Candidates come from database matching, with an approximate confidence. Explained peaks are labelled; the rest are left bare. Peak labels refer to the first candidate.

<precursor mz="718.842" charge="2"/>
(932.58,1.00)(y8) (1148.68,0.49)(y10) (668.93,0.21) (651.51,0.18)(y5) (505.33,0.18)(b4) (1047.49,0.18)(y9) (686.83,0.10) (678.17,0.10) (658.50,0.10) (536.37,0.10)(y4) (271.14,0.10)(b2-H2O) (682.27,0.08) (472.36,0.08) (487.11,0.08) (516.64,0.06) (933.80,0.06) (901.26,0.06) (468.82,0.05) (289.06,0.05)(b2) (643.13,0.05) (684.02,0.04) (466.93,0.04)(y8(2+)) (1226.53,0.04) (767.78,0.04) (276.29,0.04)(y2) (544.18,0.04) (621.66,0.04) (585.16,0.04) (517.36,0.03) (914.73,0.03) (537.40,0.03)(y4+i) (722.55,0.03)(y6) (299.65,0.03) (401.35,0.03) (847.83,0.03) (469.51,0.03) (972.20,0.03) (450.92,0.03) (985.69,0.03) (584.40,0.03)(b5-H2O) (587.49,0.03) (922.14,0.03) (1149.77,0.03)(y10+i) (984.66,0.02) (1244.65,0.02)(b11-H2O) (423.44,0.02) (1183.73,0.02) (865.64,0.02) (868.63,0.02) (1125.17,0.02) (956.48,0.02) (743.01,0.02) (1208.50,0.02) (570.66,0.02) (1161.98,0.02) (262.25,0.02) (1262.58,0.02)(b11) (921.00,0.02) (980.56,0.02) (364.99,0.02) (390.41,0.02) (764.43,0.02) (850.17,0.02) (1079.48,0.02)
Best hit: (ac)-VM(ox)TDPIADM(ox)LTR [0.99]
Elemental formula: C59H101N15O22S2
Calculated mass: 1435.6687 Da
Explained intensity: 56%
Backbone bonds with an ion: 8 of 11
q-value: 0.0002
Species: Bacillus subtilis
Residues the ladder does not order: V1-M2, P5-I6, M9-L10

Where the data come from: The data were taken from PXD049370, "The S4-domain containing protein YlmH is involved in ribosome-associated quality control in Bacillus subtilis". The sample analysed here came from Bacillus subtilis subsp. subtilis str. 168. Experimental condition: strain: 168; material: cells; medium: LB; extract: anti-FLAG affinity pull-down, in-gel tryptic digest. The peptides result from digestion with trypsin. MS/MS acquired on Q Exactive Plus. Fragments were measured at unit resolution, so match them within 0.5 m/z.